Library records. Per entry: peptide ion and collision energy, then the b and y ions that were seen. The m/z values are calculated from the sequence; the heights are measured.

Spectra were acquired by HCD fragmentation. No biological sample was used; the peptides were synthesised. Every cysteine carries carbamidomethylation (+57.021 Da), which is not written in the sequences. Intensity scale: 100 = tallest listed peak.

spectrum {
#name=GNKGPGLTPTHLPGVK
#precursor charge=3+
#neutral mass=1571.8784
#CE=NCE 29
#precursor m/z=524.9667
mass/charge,int,label
147.113,53,y1
172.072,8,b2
246.181,4,y2
300.167,8,b3
303.203,4,y3
312.677,3,b7++
325.703,24,y6++
357.188,17,b4
363.201,12,b8++
376.227,4,y7++
400.255,62,y4
424.753,86,y8++
475.277,33,y9++
511.262,7,b6
530.780,11,b11++
560.330,6,y11++
587.322,10,b12++
608.856,51,y12++
624.346,22,b7
637.367,100,y13++
650.398,24,y6
664.359,14,b14++
701.414,20,y14++
713.894,12,b15++
725.394,22,b8
751.446,16,y7
848.499,88,y8
923.495,4,b10
949.547,16,y9
}

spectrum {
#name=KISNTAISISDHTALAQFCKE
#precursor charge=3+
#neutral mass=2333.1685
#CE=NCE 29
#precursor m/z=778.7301
mass/charge,int,label
148.060,100,y1
242.186,38,b2
276.155,71,y2
356.160,24,y5++
436.186,45,y3
583.254,35,y4
634.336,31,b12++
684.859,29,b13++
720.378,55,b14++
776.920,58,b15++
782.350,40,y6
812.439,62,b16++
876.468,67,b17++
895.941,21,y16++
950.002,43,b18++
966.471,53,y8
1030.017,24,b19++
1047.002,82,y19++
1094.065,28,b20++
1103.544,52,y20++
1130.605,31,b11
}

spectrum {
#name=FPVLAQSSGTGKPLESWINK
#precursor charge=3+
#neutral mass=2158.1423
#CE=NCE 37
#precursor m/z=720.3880
mass/charge,int,label
147.113,45,y1
245.128,94,b2
261.156,100,y2
344.197,37,b3
374.240,27,y3
445.243,4,y7++
457.281,20,b4
493.769,10,y8++
528.318,9,b5
560.319,16,y4
647.351,31,y5
656.377,8,b6
665.362,7,y12++
708.878,7,y13++
752.394,12,y14++
776.394,19,y6
816.423,6,y15++
830.441,4,b8
851.942,10,y16++
889.478,13,y7
908.484,18,y17++
986.531,85,y8
988.510,7,b10
1114.625,7,y9
1171.647,12,y10
1272.695,6,y11
1329.716,8,y12
1416.748,7,y13
1503.780,13,y14
}

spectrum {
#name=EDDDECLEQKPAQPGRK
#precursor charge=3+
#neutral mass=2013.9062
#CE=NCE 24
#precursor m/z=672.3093
mass/charge,int,label
147.113,2,y1
229.148,8,y4++
245.077,18,b2
360.104,7,b3
377.222,36,y7++
441.269,31,y8++
457.288,35,y4
475.131,5,b4
505.299,27,y9++
569.820,66,y10++
604.173,4,b5
626.362,59,y11++
656.384,7,y6
706.377,100,y12++
753.437,41,y7
764.204,3,b6
770.899,41,y13++
779.820,2,b13++
828.412,30,y14++
877.288,3,b7
881.532,2,y8
885.926,59,y15++
934.908,2,b16++
943.439,15,y16++
1006.331,2,b8
1009.590,2,y9
1134.389,3,b9
}

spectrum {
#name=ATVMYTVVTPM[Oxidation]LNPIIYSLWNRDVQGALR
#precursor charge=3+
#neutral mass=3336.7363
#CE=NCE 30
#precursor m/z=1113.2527
mass/charge,int,label
175.119,9,y1
272.160,7,b3
403.201,12,b4
643.389,7,y6
667.312,6,b6
766.380,11,b7
865.449,7,b8
951.023,11,y16++
1186.631,100,y20++
1237.155,87,y21++
1286.689,80,y22++
1336.223,23,y23++
1386.747,35,y24++
1468.279,11,y25++
}

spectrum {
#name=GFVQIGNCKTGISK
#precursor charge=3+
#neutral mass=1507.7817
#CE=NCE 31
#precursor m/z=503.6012
mass/charge,int,label
147.113,20,y1
205.097,70,b2
234.145,36,y2
304.166,16,b3
347.229,2,y3
397.215,6,y7++
404.250,12,y4
432.224,2,b4
454.237,11,y8++
482.748,64,y9++
505.298,18,y5
539.290,100,y10++
545.308,2,b5
603.319,44,y11++
633.393,10,y6
652.853,58,y12++
793.424,11,y7
907.467,7,y8
964.488,46,y9
1077.572,27,y10
}

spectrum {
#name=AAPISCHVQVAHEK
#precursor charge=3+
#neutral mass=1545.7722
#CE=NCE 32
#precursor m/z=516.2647
mass/charge,int,label
143.081,15,b2
147.113,8,y1
240.134,4,b3
276.155,8,y2
356.193,2,y6++
405.727,4,y7++
413.214,7,y3
474.257,14,y8++
484.251,9,y4
554.272,8,y9++
583.320,11,y5
597.788,100,y10++
654.330,53,y11++
702.856,71,y12++
711.378,20,y6
810.447,10,y7
947.506,6,y8
1107.536,2,y9
1194.568,6,y10
}